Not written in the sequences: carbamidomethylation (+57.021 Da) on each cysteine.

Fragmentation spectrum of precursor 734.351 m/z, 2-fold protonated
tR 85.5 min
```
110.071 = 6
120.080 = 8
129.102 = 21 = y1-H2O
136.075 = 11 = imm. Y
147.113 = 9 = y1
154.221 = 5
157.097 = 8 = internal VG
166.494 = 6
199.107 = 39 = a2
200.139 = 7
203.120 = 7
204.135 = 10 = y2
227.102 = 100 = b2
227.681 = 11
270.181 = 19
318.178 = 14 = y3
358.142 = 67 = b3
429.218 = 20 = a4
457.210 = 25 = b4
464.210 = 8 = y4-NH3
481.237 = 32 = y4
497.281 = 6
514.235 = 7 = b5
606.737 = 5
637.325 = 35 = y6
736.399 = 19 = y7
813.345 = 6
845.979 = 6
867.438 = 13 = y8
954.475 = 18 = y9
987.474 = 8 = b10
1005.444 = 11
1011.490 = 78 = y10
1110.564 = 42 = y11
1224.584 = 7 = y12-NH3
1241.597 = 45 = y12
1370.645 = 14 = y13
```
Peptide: PEMVGSMVGVYNGK
Estimated probability: 0.99
Alternatives: -
Formula: C63H102N16O20S2
Intensity explained: 86%
Bond coverage: 12 of 13
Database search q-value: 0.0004
Species: Homo sapiens
Neutral mass: 1466.687 Da
Termini: one end was not made by the enzyme
Order not fixed by the main ion series: G9-V10

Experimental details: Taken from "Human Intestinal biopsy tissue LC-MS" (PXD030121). Sample from Homo sapiens. The sample: material: colon biopsy tissue; clinical group: severe ulcerative colitis; treatment: none (no infliximab history). Proteolytic enzyme: trypsin. Fragmentation: HCD; instrument: Orbitrap Exploris 480.